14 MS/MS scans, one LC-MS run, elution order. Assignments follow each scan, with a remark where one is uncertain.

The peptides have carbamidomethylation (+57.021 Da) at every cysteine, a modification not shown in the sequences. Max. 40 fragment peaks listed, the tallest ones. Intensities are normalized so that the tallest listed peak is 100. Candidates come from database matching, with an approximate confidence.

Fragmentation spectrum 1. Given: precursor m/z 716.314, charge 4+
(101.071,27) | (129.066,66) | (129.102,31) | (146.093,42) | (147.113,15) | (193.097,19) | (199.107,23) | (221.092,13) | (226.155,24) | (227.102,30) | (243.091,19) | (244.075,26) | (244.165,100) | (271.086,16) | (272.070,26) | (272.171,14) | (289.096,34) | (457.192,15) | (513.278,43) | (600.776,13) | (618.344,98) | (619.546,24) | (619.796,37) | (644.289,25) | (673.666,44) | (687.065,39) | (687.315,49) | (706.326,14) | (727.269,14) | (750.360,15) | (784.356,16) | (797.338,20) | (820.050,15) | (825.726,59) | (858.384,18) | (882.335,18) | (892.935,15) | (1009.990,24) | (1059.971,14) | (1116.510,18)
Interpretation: QCPETEPHDTKEENS[+79.9663]RDLEELPK isolated at M+1
Reliability: less likely
Close rivals: QCPETEPHDT[+79.9663]KEENSRDLEELPK isolated at M+1 - less likely
The peaks do not settle the modification site.
Peak labels, assuming the first:
y2: 244.165
b2: 289.096
y1-H2O: 129.102
a1: 101.071
b2-NH3: 272.070
y2-H2O: 226.155
y17-H3PO4(2+): 1009.990
y21(3+): 858.384
b2-H2O: 271.086
internal PETE: 457.192
y1: 147.113
y15-H3PO4(2+): 892.935
y17(3+): 706.326
b6-H2O: 727.269

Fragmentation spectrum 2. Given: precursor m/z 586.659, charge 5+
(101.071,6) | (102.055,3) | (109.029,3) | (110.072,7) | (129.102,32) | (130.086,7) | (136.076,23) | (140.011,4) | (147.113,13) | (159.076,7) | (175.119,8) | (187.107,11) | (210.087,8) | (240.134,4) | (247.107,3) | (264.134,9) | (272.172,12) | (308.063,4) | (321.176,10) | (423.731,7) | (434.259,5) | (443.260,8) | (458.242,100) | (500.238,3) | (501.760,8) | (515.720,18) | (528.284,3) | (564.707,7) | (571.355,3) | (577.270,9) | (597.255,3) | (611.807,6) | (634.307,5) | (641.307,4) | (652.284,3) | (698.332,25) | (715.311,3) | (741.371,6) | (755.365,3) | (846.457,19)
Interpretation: AGIPQHHPPM[+15.9949]AQNLQYPDDS[+79.9663]DDEKK isolated at M+2
Reliability: more likely than not
Close rivals: AGIPQHHPPM[+15.9949]AQN[+0.9840]LQYPDDS[+79.9663]DDEKK isolated at M+1 - less likely; AGIPQHHPPM[+15.9949]AQNLQ[+0.9840]YPDDS[+79.9663]DDEKK isolated at M+1 - less likely
The 1 Da shift has two readings: isotope or deamidation.
Protein match: Nectin-1 (NECTIN1, Q15223)
Peak labels, assuming the first:
y1-H2O: 129.102
b13(2+): 698.332
immonium Y: 136.076
y9-H3PO4(2+): 515.720
y1: 147.113
y1-NH3: 130.086
y9(2+): 564.707
immonium H: 110.072
b7: 741.371
a2: 101.071
y5: 634.307
b12(2+): 641.307
y10-H3PO4(2+): 597.255
immonium E: 102.055
internal PQHH: 500.238

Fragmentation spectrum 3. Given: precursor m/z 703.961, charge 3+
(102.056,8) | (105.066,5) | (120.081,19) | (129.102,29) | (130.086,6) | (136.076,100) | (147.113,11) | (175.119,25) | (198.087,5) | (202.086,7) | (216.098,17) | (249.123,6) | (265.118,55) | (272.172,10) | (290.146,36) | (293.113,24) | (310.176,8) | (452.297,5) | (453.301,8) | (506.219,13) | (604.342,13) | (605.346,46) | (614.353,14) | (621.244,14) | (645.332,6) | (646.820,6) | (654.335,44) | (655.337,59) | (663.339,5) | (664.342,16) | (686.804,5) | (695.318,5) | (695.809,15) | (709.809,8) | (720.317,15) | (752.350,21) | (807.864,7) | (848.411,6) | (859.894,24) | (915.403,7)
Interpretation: YESQLS[+79.9663]TNEEKVDTDDR isolated at M+1
Reliability: more likely than not
Close rivals: YESQLST[+79.9663]NEEKVDTDDR isolated at M+1 - less likely
The peaks do not settle the modification site.
Protein match: Zinc transporter ZIP6 (SLC39A6, Q13433)
Peak labels, assuming the first:
immonium Y: 136.076
a2: 265.118
y2: 290.146
y1: 175.119
b2: 293.113
y15-H3PO4(2+): 859.894
y13-H3PO4(2+): 752.350
internal SQ: 216.098
y12-H3PO4(2+): 695.809
y6: 720.317
y5: 621.244
y4: 506.219
immonium E: 102.056
y7: 848.411
internal SQ-H2O: 198.087

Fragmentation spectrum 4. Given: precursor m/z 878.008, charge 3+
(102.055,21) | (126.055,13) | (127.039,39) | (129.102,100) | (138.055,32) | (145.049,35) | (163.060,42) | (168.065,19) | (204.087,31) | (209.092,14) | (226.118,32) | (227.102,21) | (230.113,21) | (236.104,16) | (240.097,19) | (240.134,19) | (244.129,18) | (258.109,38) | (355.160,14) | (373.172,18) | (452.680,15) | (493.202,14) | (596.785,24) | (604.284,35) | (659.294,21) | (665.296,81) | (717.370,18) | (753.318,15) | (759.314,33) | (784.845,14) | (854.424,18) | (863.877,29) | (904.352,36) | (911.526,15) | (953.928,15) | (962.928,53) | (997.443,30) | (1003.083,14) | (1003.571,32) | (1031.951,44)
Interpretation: SST[+79.9663]PSS[+79.9663]PTGTSSSDSGGHHIGWGER isolated at M+1
Reliability: less likely
Close rivals: S[+79.9663]STPSS[+79.9663]PTGTSSSDSGGHHIGWGER isolated at M+1 - less likely; SS[+79.9663]TPSS[+79.9663]PTGTSSSDSGGHHIGWGER isolated at M+1 - less likely
The peaks do not settle the modification site.
Peak labels, assuming the first:
y19(2+): 962.928
b3-H3PO4: 258.109
y5: 604.284
y22(3+): 759.314
y20-H3PO4(2+): 997.443
y17(2+): 863.877
y11(2+): 596.785
immonium E: 102.055
y6: 717.370
y7: 854.424
y19-H2O(2+): 953.928
y15(2+): 784.845
b4-H3PO4: 355.160

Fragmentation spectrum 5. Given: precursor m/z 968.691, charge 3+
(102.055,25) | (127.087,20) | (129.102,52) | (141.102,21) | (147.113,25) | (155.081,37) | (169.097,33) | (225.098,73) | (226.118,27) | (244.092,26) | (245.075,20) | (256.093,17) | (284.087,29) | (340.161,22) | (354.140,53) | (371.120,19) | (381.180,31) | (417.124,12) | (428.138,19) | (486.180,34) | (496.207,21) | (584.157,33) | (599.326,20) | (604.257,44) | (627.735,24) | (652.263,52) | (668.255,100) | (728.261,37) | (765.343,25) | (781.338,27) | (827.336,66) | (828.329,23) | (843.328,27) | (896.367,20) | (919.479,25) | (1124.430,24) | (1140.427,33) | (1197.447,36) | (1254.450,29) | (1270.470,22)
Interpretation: SHEMENVDS[+79.9663]GEGPANEDEDIGDDSM[+15.9949]K isolated at M+1
Reliability: almost certain
Close rivals: none close
Calculated monoisotopic mass: 2902.0430 Da
Matched intensity: 68%
Protein match: Zinc finger protein Aiolos (IKZF3, Q9UKT9)
Peak labels:
y6: 668.255
b2: 225.098
b7: 827.336
b3: 354.140
y1-H2O: 129.102
y6-CH4SO: 604.257
b6: 728.261
internal GP: 155.081
b11-H3PO4: 1197.447
y10: 1140.427
internal PA: 169.097
y3: 381.180
internal GPA: 226.118
y7: 781.338
internal EN: 244.092
immonium E: 102.055
y1: 147.113
b12-H3PO4(2+): 627.735
internal GPAN: 340.161
internal PA-CO: 141.102
y4: 496.207
internal GP-CO: 127.087
internal ED: 245.075
y8: 896.367

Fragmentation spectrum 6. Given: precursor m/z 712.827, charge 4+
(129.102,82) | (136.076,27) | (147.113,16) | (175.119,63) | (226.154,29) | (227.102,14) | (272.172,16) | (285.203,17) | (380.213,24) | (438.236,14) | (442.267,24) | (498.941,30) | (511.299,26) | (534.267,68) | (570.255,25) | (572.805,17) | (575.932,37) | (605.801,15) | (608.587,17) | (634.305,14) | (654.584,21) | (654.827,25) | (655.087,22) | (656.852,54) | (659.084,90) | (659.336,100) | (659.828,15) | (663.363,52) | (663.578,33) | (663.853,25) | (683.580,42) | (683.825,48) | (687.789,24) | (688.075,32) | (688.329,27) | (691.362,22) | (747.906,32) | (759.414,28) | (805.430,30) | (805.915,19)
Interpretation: KRPEPSS[+79.9663]DYDLS[+79.9663]PAKQEPKPFDR isolated at M+1
Reliability: about even
Close rivals: KRPEPS[+79.9663]SDYDLS[+79.9663]PAKQEPKPFDR isolated at M+1 - less likely; KRPEPSSDY[+79.9663]DLS[+79.9663]PAKQEPKPFDR isolated at M+1 - less likely
The peaks do not settle the modification site.
Protein match: BCL-6 corepressor (BCOR, Q6W2J9)
Peak labels, assuming the first:
y4: 534.267
y1: 175.119
y11(2+): 656.852
y13-H3PO4(2+): 747.906
precursor-H3PO4(4+): 688.075
y6: 759.414
precursor-H3PO4(4+) isotope: 688.329
immonium Y: 136.076
b4: 511.299
y6(2+): 380.213
y12-H3PO4(2+): 691.362
b2: 285.203
y9(2+): 572.805
y11(3+): 438.236

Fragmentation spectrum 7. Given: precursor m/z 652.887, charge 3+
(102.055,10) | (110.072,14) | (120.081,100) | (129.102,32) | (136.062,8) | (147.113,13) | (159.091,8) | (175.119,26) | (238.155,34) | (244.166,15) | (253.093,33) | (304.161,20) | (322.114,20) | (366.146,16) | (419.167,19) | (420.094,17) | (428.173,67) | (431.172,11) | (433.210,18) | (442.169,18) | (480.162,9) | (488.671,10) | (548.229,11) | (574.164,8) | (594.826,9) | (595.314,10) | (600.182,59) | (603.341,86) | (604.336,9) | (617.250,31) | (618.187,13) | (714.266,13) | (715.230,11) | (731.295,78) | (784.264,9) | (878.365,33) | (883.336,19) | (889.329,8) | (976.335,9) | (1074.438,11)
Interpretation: DHS[+79.9663]PT[+79.9663]PSVFNS[+79.9663]DEER
Reliability: more likely than not
Close rivals: DHS[+79.9663]PTPS[+79.9663]VFNS[+79.9663]DEER - less likely
The peaks do not settle the modification site.
Protein match: Pre-mRNA 3'-end-processing factor FIP1 (FIP1L1, Q6UN15)
Peak labels, assuming the first:
immonium F: 120.081
y6-H3PO4: 731.295
b5-H3PO4: 600.182
y7-H3PO4: 878.365
b2: 253.093
y5-H3PO4: 617.250
y1: 175.119
y2: 304.161
b3-H3PO4: 322.114
b8-H3PO4: 883.336
b4-H3PO4: 419.167
b8-H3PO4(2+): 442.169
y3: 433.210
b3: 420.094
y6-H3PO4(2+): 366.146
immonium H: 110.072
y5: 715.230
y4: 548.229
y7(2+): 488.671
immonium E: 102.055
y7: 976.335
b7-H3PO4: 784.264
y7-NH3(2+): 480.162

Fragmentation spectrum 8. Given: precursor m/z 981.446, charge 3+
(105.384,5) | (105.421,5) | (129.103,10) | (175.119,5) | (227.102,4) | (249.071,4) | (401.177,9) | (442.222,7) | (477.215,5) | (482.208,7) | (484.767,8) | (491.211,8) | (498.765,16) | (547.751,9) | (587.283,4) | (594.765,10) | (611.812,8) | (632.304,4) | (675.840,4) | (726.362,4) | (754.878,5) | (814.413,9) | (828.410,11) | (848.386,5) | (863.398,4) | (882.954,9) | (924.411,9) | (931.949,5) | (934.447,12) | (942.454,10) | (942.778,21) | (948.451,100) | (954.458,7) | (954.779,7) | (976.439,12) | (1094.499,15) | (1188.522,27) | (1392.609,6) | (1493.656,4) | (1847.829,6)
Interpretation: REDS[+79.9663]RGSLIPEGATGFPDQGNTGENTR isolated at M+1
Reliability: about even
Close rivals: REDSRGS[+79.9663]LIPEGATGFPDQGNTGENTR isolated at M+1 - about even
The peaks do not settle the modification site.
Protein match: Dedicator of cytokinesis protein 11 (DOCK11, Q5JSL3)
Peak labels, assuming the first:
precursor-H3PO4(3+): 948.451
y11: 1188.522
b9-H3PO4(2+): 498.765
b9: 1094.499
y9: 976.439
b18-H3PO4(2+): 934.447
b16-H3PO4(2+): 828.410
y11(2+): 594.765
y18(2+): 924.411
b3: 401.177
b9(2+): 547.751
b8(2+): 491.211
b11-H3PO4(2+): 611.812
b8-H2O(2+): 482.208
b8-H3PO4(2+): 442.222
y13: 1392.609
y18: 1847.829
b15-H3PO4(2+): 754.878
y8: 848.386
y1: 175.119
b13-H3PO4(2+): 675.840
b14-H3PO4(2+): 726.362
internal PE: 227.102
y14: 1493.656

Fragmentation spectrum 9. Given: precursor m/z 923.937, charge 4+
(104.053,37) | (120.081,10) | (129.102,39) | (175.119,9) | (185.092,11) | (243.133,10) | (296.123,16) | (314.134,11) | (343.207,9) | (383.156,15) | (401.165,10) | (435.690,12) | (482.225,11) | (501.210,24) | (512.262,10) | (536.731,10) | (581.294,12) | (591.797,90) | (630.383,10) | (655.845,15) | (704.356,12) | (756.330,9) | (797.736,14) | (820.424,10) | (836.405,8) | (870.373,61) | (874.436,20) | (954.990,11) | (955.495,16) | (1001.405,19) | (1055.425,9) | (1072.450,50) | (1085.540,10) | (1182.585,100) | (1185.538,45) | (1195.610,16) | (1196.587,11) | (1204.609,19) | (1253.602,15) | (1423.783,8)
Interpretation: HNLFEDNMALPSESVS[+79.9663]SLTDLKPPTGSNQASPAR isolated at M+2
Reliability: about even
Close rivals: HNLFEDNMALPSESVSS[+79.9663]LTDLKPPTGSNQASPAR isolated at M+2 - less likely; HNLFEDNMALPSES[+79.9663]VSSLTDLKPPTGSNQASPAR isolated at M+2 - less likely
The peaks do not settle the modification site.
Protein match: Protein Niban 1 (NIBAN1, Q9BZQ8)
Peak labels, assuming the first:
y12: 1182.585
y12(2+): 591.797
b7: 870.373
b9: 1072.450
b10: 1185.538
immonium M: 104.053
b8(2+): 501.210
y24-H3PO4(2+): 1204.609
b8: 1001.405
internal PSE-H2O: 296.123
y19-H3PO4(2+) isotope: 955.495
y24(2+): 1253.602
y13(2+): 655.845
b7(2+): 435.690
internal PSE: 314.134
internal PS: 185.092
y19-H3PO4(2+): 954.990
internal PSES: 401.165
y11: 1085.540
y16(2+): 820.424
b4: 512.262
b9(2+): 536.731
immonium F: 120.081
y1: 175.119
b6: 756.330
b9-NH3: 1055.425
y3: 343.207

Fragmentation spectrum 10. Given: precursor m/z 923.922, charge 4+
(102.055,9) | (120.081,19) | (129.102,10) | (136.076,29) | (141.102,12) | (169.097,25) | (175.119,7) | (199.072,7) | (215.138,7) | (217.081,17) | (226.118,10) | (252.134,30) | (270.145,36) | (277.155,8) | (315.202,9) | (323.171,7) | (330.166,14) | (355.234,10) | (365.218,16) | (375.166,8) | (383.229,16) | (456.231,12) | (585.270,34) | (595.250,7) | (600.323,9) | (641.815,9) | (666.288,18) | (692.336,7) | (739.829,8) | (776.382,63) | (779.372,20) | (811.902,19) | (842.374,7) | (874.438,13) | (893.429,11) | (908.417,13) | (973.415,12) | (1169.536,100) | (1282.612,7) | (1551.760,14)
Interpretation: ASFS[+79.9663]YGALENNDNISEIYAPATLPVMQEEHGSR isolated at M+2
Reliability: about even
Close rivals: AS[+79.9663]FSYGALENNDNISEIYAPATLPVMQEEHGSR isolated at M+2 - about even
The peaks do not settle the modification site.
Protein match: NIPA-like protein 3 (NIPAL3, Q6P499)
Peak labels, assuming the first:
y10: 1169.536
y14(2+): 776.382
internal PAT: 270.145
y5: 585.270
internal PAT-H2O: 252.134
immonium Y: 136.076
internal AP: 169.097
b8-H3PO4: 779.372
immonium F: 120.081
y15(2+): 811.902
b7-H3PO4: 666.288
internal SE: 217.081
internal PATL: 383.229
y14: 1551.760
internal ISE: 330.166
b9-H3PO4: 908.417
y4: 456.231
y8: 973.415
internal AP-CO: 141.102
y16(2+): 893.429
immonium E: 102.055
y11(2+): 641.815
internal IY: 277.155
b4-H3PO4: 375.166
y11: 1282.612
internal SE-H2O: 199.072
y7: 842.374
y12(2+): 692.336
b6-H3PO4: 595.250
y1: 175.119
internal TL: 215.138

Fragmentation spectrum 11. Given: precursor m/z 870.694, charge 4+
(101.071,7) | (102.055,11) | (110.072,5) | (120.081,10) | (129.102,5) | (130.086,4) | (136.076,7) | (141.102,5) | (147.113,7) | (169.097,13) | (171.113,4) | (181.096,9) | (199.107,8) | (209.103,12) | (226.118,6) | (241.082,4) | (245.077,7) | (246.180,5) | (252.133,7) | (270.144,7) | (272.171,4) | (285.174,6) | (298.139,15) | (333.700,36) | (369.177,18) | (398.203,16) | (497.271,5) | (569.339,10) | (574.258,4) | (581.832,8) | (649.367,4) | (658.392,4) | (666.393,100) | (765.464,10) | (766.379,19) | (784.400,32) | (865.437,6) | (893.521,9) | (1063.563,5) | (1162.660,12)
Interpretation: HAPTYTIPLS[+79.9663]PVLS[+79.9663]PTLPAEAPTAQVPPSLPR isolated at M+1
Reliability: more likely than not
Close rivals: HAPTYTIPLS[+79.9663]PVLSPT[+79.9663]LPAEAPTAQVPPSLPR isolated at M+1 - less likely
The peaks do not settle the modification site.
Protein match: mRNA-decapping enzyme 1A (DCP1A, Q9NPI6)
Peak labels, assuming the first:
y6: 666.393
y6(2+): 333.700
b7: 784.400
b7-H2O: 766.379
internal PAEA: 369.177
internal PTAQ: 398.203
internal PAE: 298.139
internal AP: 169.097
b2: 209.103
y11: 1162.660
immonium E: 102.055
y7: 765.464
y5: 569.339
internal PT-H2O: 181.096
y8: 893.521
y11(2+): 581.832
internal PT: 199.107
immonium Q: 101.071
internal APT-H2O: 252.133
internal APT: 270.144
immonium Y: 136.076
y5(2+): 285.174
b10-H3PO4: 1063.563
immonium H: 110.072
internal AP-CO: 141.102
internal PTAQV: 497.271
y2: 272.171
internal PT-CO: 171.113
y6-NH3: 649.367

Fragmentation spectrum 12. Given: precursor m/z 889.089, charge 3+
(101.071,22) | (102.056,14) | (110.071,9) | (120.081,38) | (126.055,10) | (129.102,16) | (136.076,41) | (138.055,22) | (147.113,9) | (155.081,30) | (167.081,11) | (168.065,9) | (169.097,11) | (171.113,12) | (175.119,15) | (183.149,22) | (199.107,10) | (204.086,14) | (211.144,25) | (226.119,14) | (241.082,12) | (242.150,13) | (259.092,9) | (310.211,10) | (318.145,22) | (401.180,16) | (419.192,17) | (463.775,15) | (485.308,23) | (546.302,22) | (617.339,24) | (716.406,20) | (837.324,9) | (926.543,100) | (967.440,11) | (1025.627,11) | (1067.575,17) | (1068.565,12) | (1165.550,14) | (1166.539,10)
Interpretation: QMFDFQGLIPGYTPTTVDS[+79.9663]PLQK isolated at M+2
Reliability: about even
Close rivals: QMFDFQGLIPGYTPT[+79.9663]TVDSPLQK isolated at M+2 - less likely
The peaks do not settle the modification site.
Peak labels, assuming the first:
immonium Y: 136.076
immonium F: 120.081
y4: 485.308
y5-NH3(2+): 318.145
a1: 101.071
y10-H3PO4: 1067.575
internal PGYT: 419.192
y1-H2O: 129.102
y10: 1165.550
b8: 967.440
y1: 147.113
b7-NH3: 837.324

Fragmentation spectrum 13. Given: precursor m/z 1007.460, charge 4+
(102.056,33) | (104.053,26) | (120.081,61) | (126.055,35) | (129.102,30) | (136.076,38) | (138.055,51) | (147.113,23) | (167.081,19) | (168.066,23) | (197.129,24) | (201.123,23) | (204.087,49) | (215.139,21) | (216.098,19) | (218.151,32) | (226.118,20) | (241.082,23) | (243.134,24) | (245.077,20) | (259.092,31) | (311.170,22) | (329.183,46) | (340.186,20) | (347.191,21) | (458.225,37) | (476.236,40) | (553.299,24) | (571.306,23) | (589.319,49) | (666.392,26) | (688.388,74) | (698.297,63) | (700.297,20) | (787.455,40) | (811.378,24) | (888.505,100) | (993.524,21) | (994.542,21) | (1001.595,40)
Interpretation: LNTLEPLEDQDLPMNELDES[+79.9663]EEEEMITVVLEEAK isolated at M+2
Reliability: more likely than not
Close rivals: none close
Peak labels:
y8: 888.505
y6: 688.388
internal PLEDQD: 698.297
y5: 589.319
b3: 329.183
y9: 1001.595
y7: 787.455
y4: 476.236
y4-H2O: 458.225
immonium E: 102.056
y2: 218.151
internal EE: 259.092
y1-H2O: 129.102
immonium M: 104.053
internal TL-H2O: 197.129
internal LE: 243.134
b5-H2O: 553.299
b5: 571.306
y1: 147.113
y2-NH3: 201.123
internal EE-H2O: 241.082
b3-H2O: 311.170
internal TL: 215.139
y3: 347.191
internal ED: 245.077
internal PMNELD: 700.297
internal LEP: 340.186
internal NT: 216.098

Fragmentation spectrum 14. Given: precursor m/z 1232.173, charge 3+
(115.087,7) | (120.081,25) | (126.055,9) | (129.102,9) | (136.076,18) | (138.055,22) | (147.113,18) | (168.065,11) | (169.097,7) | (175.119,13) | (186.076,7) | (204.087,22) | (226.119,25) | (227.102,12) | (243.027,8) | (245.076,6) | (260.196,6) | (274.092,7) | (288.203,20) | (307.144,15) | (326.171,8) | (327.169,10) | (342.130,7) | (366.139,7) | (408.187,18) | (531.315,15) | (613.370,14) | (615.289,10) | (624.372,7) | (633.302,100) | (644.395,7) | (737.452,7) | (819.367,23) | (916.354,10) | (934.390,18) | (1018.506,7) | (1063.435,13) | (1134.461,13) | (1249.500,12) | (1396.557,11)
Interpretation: GLLGTS[+79.9663]LLLDTVESES[+79.9663]DDEYFDAEDGEPQTCK isolated at M+1
Reliability: less likely
Close rivals: GLLGTS[+79.9663]LLLDTVES[+79.9663]ESDDEYFDAEDGEPQTCK isolated at M+1 - less likely; GLLGT[+79.9663]SLLLDTVESES[+79.9663]DDEYFDAEDGEPQTCK isolated at M+1 - less likely; GLLGTS[+79.9663]LLLDT[+79.9663]VESESDDEYFDAEDGEPQTCK isolated at M+1 - less likely
The peaks do not settle the modification site.
Peak labels, assuming the first:
y5: 633.302
internal PQ: 226.119
immonium F: 120.081
y7: 819.367
y8: 934.390
y3: 408.187
immonium Y: 136.076
y1: 147.113
y2: 307.144
y9: 1063.435
y10: 1134.461
y11: 1249.500
internal EP: 227.102
y12: 1396.557
y5-H2O: 615.289
y1-H2O: 129.102
b8-H3PO4: 737.452
b7-H3PO4: 624.372
internal DE: 245.076

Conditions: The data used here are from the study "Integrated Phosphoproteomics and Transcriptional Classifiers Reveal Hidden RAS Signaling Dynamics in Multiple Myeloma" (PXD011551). The sample was prepared from Homo sapiens. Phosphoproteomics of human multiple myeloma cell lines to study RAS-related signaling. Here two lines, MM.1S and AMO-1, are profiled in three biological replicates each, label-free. Conditions of this sample: health: multiple myeloma; strain: AMO-1; extract: phosphopeptide enrichment (Fe3+-IMAC). enzyme=trypsin. Spectra were recorded on Q Exactive Plus using HCD fragmentation.